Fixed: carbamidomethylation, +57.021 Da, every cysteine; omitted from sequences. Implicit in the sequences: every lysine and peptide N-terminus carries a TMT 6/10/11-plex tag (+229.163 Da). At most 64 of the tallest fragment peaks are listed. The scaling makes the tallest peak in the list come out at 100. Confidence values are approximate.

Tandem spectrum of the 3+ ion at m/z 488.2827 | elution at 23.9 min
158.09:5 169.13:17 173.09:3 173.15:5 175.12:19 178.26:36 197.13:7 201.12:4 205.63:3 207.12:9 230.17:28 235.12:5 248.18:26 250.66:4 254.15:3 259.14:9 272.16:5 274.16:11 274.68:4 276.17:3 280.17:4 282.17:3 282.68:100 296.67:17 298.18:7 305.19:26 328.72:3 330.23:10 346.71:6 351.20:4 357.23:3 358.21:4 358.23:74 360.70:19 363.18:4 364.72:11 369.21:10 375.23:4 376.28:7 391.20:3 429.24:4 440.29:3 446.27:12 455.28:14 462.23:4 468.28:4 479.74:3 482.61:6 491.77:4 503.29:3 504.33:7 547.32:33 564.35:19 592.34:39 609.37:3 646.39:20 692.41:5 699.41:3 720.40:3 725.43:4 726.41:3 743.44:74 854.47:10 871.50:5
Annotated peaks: 175.12 y(1), 276.17 y(2), 375.23 y(3), 446.27 y(4), 547.32 y(5), 274.16 y(5)++, 646.39 y(6), 743.44 y(7), 871.50 y(8), 358.23 b(1), 455.28 b(2), 592.34 b(3), 296.67 b(3)++, 720.40 b(4), 360.70 b(4)++, 158.09 y(1)-NH3, 259.14 y(2)-NH3, 357.23 y(3)-H2O, 358.21 y(3)-NH3, 429.24 y(4)-NH3, 725.43 y(7)-H2O, 726.41 y(7)-NH3, 854.47 y(8)-NH3, 330.23 a(1), 564.35 a(3), 692.41 a(4), 482.61 precursor-NH3+++, 169.13 int(PV-CO), 173.09 int(TA), 197.13 int(PV), 201.12 int(VT), 207.12 int(PH-CO), 235.12 int(PH), 254.15 int(VTA-H2O), 272.16 int(VTA), 280.17 int(PVT-H2O), 298.18 int(PVT), 363.18 int(PHQ), 369.21 int(PVTA), 468.28 int(PVTAV), 230.17 cleaved tag
Proposed peptide: QPHQPVTAVTR (very strong)
PTMs: only the fixed ones | Molecular formula: C61[13C]4H108N19[15N]O18 | Calculated mass: 1461.8255 Da | Precursor mass error: +0.5 ppm | Matched intensity: 67% | Bonds covered: 10 of 10 | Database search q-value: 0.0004 | Protein match: Smoothelin-like 2 (Smtnl2, A0A8C2MU01) | Protein positions: 186-196 | Neutral mass: 1461.826 Da

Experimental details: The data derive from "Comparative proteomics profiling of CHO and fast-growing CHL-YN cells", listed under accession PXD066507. Species: Cricetulus griseus. Experimental condition: tmt channels: CHO-K1-IgG cells, CHL-YN-IgG cells, lung tissue (triplicates); fraction: 23. Digest: trypsin. Fragmentation was carried out by HCD, with Orbitrap Fusion Lumos as the instrument.